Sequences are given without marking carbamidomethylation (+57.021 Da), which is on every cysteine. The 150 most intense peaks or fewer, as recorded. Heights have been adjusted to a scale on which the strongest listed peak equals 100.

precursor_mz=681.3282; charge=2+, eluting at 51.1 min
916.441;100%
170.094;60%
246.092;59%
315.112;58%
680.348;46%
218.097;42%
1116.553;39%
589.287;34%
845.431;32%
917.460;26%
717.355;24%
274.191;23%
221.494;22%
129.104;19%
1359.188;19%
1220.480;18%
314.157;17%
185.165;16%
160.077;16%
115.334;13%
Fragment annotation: 218.097 a2, 246.092 b2, 274.191 y2, 315.112 b3-H2O, 589.287 y5, 717.355 y6, 916.441 y8, 1116.553 y10
Leading candidate: NMSIAQQADEVR
Reliability: high, 90%
Modifications: none
Molecular formula: C54H92N18O21S
Monoisotopic mass: 1360.6405 Da
Error: +1.0 ppm
Cleavages seen: 5 of 11
From protein: Inosine-5'-monophosphate dehydrogenase (guaB, A0A0H2ZNT2)
Location: 77-88
Organism: Streptococcus pneumoniae
Order not shown by the fragments: N1-M2, S3-I4, A5-Q6, A8-E10, V11-R12

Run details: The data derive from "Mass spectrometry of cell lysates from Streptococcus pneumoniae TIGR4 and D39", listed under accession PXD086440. Species listed for the study: Streptococcus pneumoniae TIGR4 and Streptococcus pneumoniae D39. Sample conditions: strain: TIGR4; genotype: wild type; material: cell lysate; extract: size-exclusion fractions 4-5, >10 kDa, SDS-PAGE band. Proteins were subjected to digestion with trypsin. Mass spectrometer: Q Exactive HF.